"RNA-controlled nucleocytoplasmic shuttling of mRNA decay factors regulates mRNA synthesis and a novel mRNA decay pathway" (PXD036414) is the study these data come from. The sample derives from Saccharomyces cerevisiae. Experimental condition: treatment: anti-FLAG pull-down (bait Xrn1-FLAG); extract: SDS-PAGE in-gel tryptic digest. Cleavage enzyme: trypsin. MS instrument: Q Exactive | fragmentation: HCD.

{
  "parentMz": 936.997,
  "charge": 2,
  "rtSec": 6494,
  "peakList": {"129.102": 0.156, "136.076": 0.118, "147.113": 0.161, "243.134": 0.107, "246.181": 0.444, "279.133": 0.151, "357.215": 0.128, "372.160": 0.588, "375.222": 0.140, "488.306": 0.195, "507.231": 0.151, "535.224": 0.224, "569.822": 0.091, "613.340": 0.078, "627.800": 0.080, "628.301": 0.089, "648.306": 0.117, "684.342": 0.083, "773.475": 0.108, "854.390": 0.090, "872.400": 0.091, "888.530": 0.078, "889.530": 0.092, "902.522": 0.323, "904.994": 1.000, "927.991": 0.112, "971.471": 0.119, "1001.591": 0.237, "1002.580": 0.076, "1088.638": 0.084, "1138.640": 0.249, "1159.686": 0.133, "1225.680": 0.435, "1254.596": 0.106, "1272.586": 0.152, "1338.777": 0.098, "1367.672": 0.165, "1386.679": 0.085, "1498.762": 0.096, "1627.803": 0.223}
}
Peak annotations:
129.10: y(1)-H2O
136.08: imm(Y)
147.11: y(1)
243.13: internal LE
246.18: y(2)
357.22: y(3)-H2O
372.16: b(3)
375.22: y(3)
488.31: y(4)
507.23: a(4)
535.22: b(4)
569.82: y(10)++
613.34: y(11)++
627.80: b(11)-H2O++
628.30: b(11)-H2O++ M+1
648.31: b(5)
684.34: b(12)-H2O++
773.48: y(7)
854.39: b(7)-H2O
872.40: b(7)
902.52: y(8)
904.99: precursor-CH4SO++
927.99: precursor-H2O++
971.47: b(8)
1001.59: y(9)
1138.64: y(10)
1225.68: y(11)
1254.60: b(11)-H2O
1272.59: b(11)
1338.78: y(12)
1367.67: b(12)-H2O
1498.76: b(13)
1627.80: b(14)
Proposed sequence: [-17.0265]-QLM[+15.9949]YLSHVEATILEVK (99%)
Modified residues: cyclisation to pyroglutamate on the N-terminus and oxidation on M3 | Molecular formula: C85H137N19O26S | Calculated mass: 1871.9703 Da | Share of listed intensity explained: 90% | Cleavages seen: 12 of 15 | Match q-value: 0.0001 | From protein: Eukaryotic translation initiation factor 5B (FUN12, P39730) | Organism: Saccharomyces cerevisiae | Observed mass: 1871.979 Da | Order not shown by the fragments: Q1-M3, A10-T11